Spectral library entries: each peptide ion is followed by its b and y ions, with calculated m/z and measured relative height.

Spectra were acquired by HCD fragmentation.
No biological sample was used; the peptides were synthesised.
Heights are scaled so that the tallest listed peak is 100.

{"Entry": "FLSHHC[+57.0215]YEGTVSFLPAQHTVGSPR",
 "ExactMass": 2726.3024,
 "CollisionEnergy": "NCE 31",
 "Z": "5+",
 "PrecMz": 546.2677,
 "peakList": {"175.119": [2, "y1"], "258.150": [1, "y5 2+"], "261.160": [2, "b2"], "272.172": [3, "y2"], "318.170": [1, "y9 3+"], "348.192": [1, "b3"], "350.521": [14, "y10 3+"], "359.204": [2, "y3"], "377.204": [5, "y7 2+"], "388.216": [1, "y11 3+"], "391.674": [1, "b6 2+"], "411.510": [1, "b10 3+"], "416.225": [10, "y4"], "441.233": [3, "y8 2+"], "473.205": [1, "b7 2+"], "473.543": [1, "b12 3+"], "476.752": [7, "y9 2+"], "485.251": [1, "b4"], "515.294": [8, "y5"], "525.278": [100, "y10 2+"], "537.727": [4, "b8 2+"], "566.237": [5, "b9 2+"], "581.820": [6, "y11 2+"], "616.341": [12, "y6"], "616.761": [15, "b10 2+"], "622.310": [1, "b5"], "655.354": [1, "y12 2+"], "666.296": [5, "b11 2+"], "698.870": [2, "y13 2+"], "709.812": [12, "b12 2+"], "753.400": [10, "y7"], "782.340": [1, "b6"], "783.346": [2, "b13 2+"], "881.459": [2, "y8"], "945.404": [1, "b7"], "952.496": [2, "y9"], "1049.549": [1, "y10"], "1074.446": [1, "b8"], "1131.468": [1, "b9"], "1232.515": [1, "b10"], "1418.616": [1, "b12"]}}

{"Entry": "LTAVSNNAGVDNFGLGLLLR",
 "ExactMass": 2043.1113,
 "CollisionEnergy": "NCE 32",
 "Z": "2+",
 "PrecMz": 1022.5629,
 "peakList": {"175.119": [17, "y1"], "215.139": [12, "b2"], "286.176": [18, "b3"], "288.203": [15, "y2"], "385.245": [9, "b4"], "401.287": [20, "y3"], "472.277": [4, "b5"], "514.371": [6, "y4"], "571.393": [31, "y5"], "586.320": [2, "b6"], "684.477": [7, "y6"], "700.362": [4, "b7"], "741.498": [39, "y7"], "771.400": [8, "b8"], "828.421": [2, "b9"], "888.567": [20, "y8"], "1002.609": [39, "y9"], "1117.636": [66, "y10"], "1216.705": [20, "y11"], "1273.726": [100, "y12"], "1344.763": [45, "y13"], "1458.806": [24, "y14"], "1572.849": [22, "y15"], "1643.839": [6, "b17"], "1659.881": [46, "y16"], "1758.950": [2, "y17"]}}

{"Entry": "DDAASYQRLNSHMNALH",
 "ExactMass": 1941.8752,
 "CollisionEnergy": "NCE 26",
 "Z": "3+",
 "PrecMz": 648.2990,
 "peakList": {"156.077": [100, "y1"], "231.061": [57, "b2"], "269.161": [8, "y2"], "302.098": [69, "b3"], "340.198": [3, "y3"], "361.674": [7, "y6 2+"], "373.135": [16, "b4"], "405.190": [4, "y7 2+"], "454.241": [6, "y4"], "460.167": [5, "b5"], "462.211": [2, "y8 2+"], "585.281": [12, "y5"], "596.804": [5, "y10 2+"], "611.278": [2, "b11 2+"], "660.833": [16, "y11 2+"], "679.808": [7, "b12 2+"], "722.340": [5, "y6"], "742.365": [31, "y12 2+"], "745.328": [5, "b13 2+"], "785.881": [92, "y13 2+"], "802.350": [10, "b14 2+"], "809.372": [4, "y7"], "821.399": [67, "y14 2+"], "837.868": [33, "b15 2+"], "856.918": [31, "y15 2+"], "894.410": [31, "b16 2+"], "914.431": [3, "y16 2+"], "923.415": [4, "y8"], "1020.474": [2, "b9"], "1134.517": [2, "b10"], "1221.549": [3, "b11"]}}

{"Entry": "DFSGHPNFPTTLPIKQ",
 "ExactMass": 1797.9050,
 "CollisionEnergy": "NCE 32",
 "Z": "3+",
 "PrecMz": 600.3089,
 "peakList": {"147.076": [14, "y1"], "243.158": [22, "y4 2+"], "263.103": [15, "b2"], "275.171": [54, "y2"], "299.700": [1, "y5 2+"], "350.135": [1, "b3"], "378.159": [1, "b7 2+"], "388.255": [7, "y3"], "449.274": [6, "y8 2+"], "451.693": [5, "b8 2+"], "485.308": [100, "y4"], "500.220": [6, "b9 2+"], "544.215": [28, "b5"], "550.743": [1, "b10 2+"], "598.392": [15, "y5"], "641.268": [8, "b6"], "696.885": [1, "y12 2+"], "699.440": [14, "y6"], "725.396": [1, "y13 2+"], "755.311": [23, "b7"], "768.912": [5, "y14 2+"], "800.488": [9, "y7"], "897.540": [13, "y8"], "902.379": [59, "b8"], "1100.480": [3, "b10"], "1201.527": [5, "b11"], "1255.704": [8, "y11"], "1314.611": [1, "b12"]}}

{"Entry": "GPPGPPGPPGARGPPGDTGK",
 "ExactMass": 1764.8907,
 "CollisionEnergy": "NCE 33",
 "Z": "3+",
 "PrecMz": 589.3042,
 "peakList": {"147.113": [19, "y1"], "155.081": [71, "b2"], "204.134": [7, "y2"], "252.134": [16, "b3"], "305.182": [18, "y3"], "309.156": [21, "b4"], "406.208": [9, "b5"], "420.209": [3, "y4"], "503.261": [5, "b6"], "519.778": [7, "b12 2+"], "555.289": [12, "y12 2+"], "603.815": [11, "y13 2+"], "632.326": [8, "y14 2+"], "671.336": [14, "y7"], "680.852": [27, "y15 2+"], "728.357": [15, "y8"], "729.378": [78, "y16 2+"], "757.889": [38, "y17 2+"], "806.416": [100, "y18 2+"], "1360.697": [7, "y15"]}}

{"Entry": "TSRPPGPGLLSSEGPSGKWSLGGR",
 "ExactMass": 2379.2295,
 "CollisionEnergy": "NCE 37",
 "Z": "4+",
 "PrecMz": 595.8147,
 "peakList": {"175.119": [11, "y1"], "189.087": [10, "b2"], "221.624": [1, "b4 2+"], "232.140": [5, "y2"], "270.150": [5, "b5 2+"], "289.162": [28, "y3"], "298.661": [4, "b6 2+"], "338.182": [2, "y6 2+"], "345.188": [20, "b3"], "347.188": [6, "b7 2+"], "348.858": [2, "y10 3+"], "367.865": [1, "y11 3+"], "375.698": [28, "b8 2+"], "402.246": [19, "y4"], "430.741": [5, "y8 2+"], "432.240": [40, "b9 2+"], "442.241": [3, "b4"], "474.257": [8, "y9 2+"], "488.782": [12, "b10 2+"], "489.278": [61, "y5"], "522.783": [41, "y10 2+"], "532.298": [5, "b11 2+"], "551.294": [100, "y11 2+"], "575.814": [1, "b12 2+"], "595.648": [1, "y18 3+"], "596.315": [72, "b6"], "615.815": [24, "y12 2+"], "631.327": [2, "b19 3+"], "647.006": [1, "y20 3+"], "659.331": [49, "y13 2+"], "660.338": [12, "b20 3+"], "675.357": [81, "y6"], "679.357": [3, "y21 3+"], "693.368": [1, "b7"], "702.847": [89, "y14 2+"], "731.391": [3, "y22 3+"], "750.389": [90, "b8"], "759.389": [25, "y15 2+"], "760.401": [12, "y23 3+"], "760.889": [2, "b16 2+"], "803.452": [14, "y7"], "815.931": [2, "y16 2+"], "844.442": [5, "y17 2+"], "860.474": [26, "y8"], "863.473": [60, "b9"], "947.506": [19, "y9"], "976.557": [5, "b10"], "1044.558": [22, "y10"], "1046.545": [5, "b21 2+"], "1063.589": [2, "b11"], "1101.580": [24, "y11"], "1150.621": [1, "b12"], "1230.623": [6, "y12"], "1317.655": [3, "y13"], "1404.687": [4, "y14"], "1517.771": [1, "y15"]}}

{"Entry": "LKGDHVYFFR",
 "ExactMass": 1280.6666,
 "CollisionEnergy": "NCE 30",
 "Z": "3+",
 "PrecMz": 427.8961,
 "peakList": {"175.119": [47, "y1"], "434.727": [24, "y6 2+"], "469.256": [35, "y3"], "520.751": [58, "y8 2+"], "551.294": [39, "b5"], "584.799": [84, "y9 2+"], "632.319": [100, "y4"], "731.388": [44, "y5"], "868.446": [13, "y6"]}}

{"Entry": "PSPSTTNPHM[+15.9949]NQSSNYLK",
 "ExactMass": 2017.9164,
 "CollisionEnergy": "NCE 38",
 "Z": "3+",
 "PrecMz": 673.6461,
 "peakList": {"147.113": [45, "y1"], "185.092": [100, "b2"], "260.197": [26, "y2"], "369.177": [14, "b4"], "423.260": [17, "y3"], "477.238": [11, "y8 2+"], "537.303": [4, "y4"], "619.285": [15, "y10 2+"], "624.335": [10, "y5"], "667.812": [29, "y11 2+"], "685.315": [3, "b7"], "698.302": [11, "b13 2+"], "711.367": [12, "y6"], "775.357": [5, "y13 2+"], "825.881": [5, "y14 2+"], "839.426": [5, "y7"], "869.397": [5, "y15 2+"], "917.923": [9, "y16 2+"], "953.469": [25, "y8"], "1100.504": [16, "y9"], "1237.563": [5, "y10"], "1334.616": [16, "y11"]}}

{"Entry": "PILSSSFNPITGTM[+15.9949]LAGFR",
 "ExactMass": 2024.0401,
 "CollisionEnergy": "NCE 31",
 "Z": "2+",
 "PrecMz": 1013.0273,
 "peakList": {"175.119": [13, "y1"], "211.144": [62, "b2"], "324.228": [28, "b3"], "379.209": [11, "y3"], "411.260": [18, "b4"], "450.246": [8, "y4"], "498.292": [7, "b5"], "585.324": [6, "b6"], "590.313": [8, "y11 2+"], "710.365": [4, "y6"], "732.393": [5, "b7"], "811.413": [8, "y7"], "846.436": [19, "b8"], "868.435": [26, "y8"], "969.482": [35, "y9"], "1082.566": [7, "y10"], "1179.619": [100, "y11"], "1293.662": [35, "y12"], "1440.730": [17, "y13"], "1527.762": [14, "y14"], "1614.794": [15, "y15"], "1701.827": [10, "y16"], "1814.911": [5, "y17"]}}

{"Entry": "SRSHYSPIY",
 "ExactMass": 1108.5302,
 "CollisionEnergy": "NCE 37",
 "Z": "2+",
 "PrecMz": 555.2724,
 "peakList": {"182.081": [33, "y1"], "244.140": [5, "b2"], "295.165": [7, "y2"], "316.151": [13, "b5 2+"], "331.172": [6, "b3"], "359.667": [100, "b6 2+"], "392.218": [10, "y3"], "408.193": [85, "b7 2+"], "468.231": [70, "b4"], "631.295": [17, "b5"], "718.327": [70, "b6"], "815.379": [6, "b7"], "866.404": [4, "y7"]}}

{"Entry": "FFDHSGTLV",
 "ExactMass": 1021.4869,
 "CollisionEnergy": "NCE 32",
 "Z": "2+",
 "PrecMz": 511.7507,
 "peakList": {"118.086": [91, "y1"], "231.170": [29, "y2"], "295.144": [3, "b2"], "346.145": [2, "b6 2+"], "396.669": [4, "b7 2+"], "410.171": [2, "b3"], "476.271": [1, "y5"], "547.230": [20, "b4"], "613.330": [4, "y6"], "634.262": [20, "b5"], "691.283": [20, "b6"], "728.357": [11, "y7"], "792.331": [100, "b7"], "875.426": [7, "y8"], "905.415": [25, "b8"]}}

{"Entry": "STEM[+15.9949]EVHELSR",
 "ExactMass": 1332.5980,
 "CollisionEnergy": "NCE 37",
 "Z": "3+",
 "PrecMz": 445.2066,
 "peakList": {"175.119": [22, "y1"], "189.087": [16, "b2"], "262.151": [19, "y2"], "318.130": [1, "b3"], "321.172": [67, "y5 2+"], "370.706": [18, "y6 2+"], "375.235": [46, "y3"], "435.227": [7, "y7 2+"], "504.278": [79, "y4"], "508.745": [9, "y8 2+"], "573.266": [2, "y9 2+"], "641.337": [100, "y5"], "740.405": [27, "y6"], "869.448": [24, "y7"], "1016.483": [1, "y8"]}}